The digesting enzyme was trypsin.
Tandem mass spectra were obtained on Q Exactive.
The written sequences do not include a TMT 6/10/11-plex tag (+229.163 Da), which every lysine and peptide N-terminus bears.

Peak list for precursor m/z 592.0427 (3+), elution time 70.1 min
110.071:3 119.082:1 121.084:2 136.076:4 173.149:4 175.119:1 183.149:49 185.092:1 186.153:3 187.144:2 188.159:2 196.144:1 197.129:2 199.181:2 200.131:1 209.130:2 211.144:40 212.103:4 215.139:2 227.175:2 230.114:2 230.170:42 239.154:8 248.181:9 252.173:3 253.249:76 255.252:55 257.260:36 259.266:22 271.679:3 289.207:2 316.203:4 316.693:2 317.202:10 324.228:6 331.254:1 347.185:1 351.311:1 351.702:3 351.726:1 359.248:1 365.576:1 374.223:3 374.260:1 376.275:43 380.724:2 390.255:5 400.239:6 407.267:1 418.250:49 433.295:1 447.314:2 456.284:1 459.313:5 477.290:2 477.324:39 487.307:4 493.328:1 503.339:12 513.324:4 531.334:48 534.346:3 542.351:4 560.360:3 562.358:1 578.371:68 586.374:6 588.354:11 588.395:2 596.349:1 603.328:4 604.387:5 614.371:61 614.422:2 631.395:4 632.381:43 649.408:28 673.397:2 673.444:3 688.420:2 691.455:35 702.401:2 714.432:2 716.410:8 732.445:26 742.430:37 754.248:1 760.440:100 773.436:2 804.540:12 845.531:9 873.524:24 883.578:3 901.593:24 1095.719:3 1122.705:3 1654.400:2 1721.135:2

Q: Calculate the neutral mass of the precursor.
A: From (m/z − 1.00728) × 3 we get 1773.106 Da.

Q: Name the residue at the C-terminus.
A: Residue: lysine (K).

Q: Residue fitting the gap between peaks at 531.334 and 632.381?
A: The peaks are 101.047 apart, matching threonine (T) with residue mass 101.048.

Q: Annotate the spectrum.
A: y1 +K at 376.275, y2 +T at 477.324, y3 +T at 578.371, y4 +L at 691.455, y5 +L at 804.540, y6 +P at 901.593, b1 +S at 317.202, b2 +T at 418.250, b3 +L at 531.334, b4 +T at 632.381, b5 +Q at 760.440, b6 +I at 873.524, y1-NH3 at 359.248, y2-H2O at 459.313, y3-H2O at 560.360, y4-H2O at 673.444, y6-H2O at 883.578, b2-H2O at 400.239, b3-H2O at 513.324, b4-H2O at 614.371, b5-H2O at 742.430, a1 at 289.207, a2 at 390.255, a3 at 503.339, a4 at 604.387, a5 at 732.445, a6 at 845.531, int IP-CO at 183.149, int TL-CO at 187.144, int TL-H2O at 197.129, int LL-CO at 199.181, int IP at 211.144, int TQ-H2O at 212.103, int TL at 215.139, int LL at 227.175, int TQ at 230.114, int IPL at 324.228, int LTQI at 456.284, tag ion at 230.170

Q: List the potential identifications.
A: STLTQIPLLTTK
Reliability: firm, 99%

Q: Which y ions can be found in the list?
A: y1, y2, y3, y4, y5 and y6.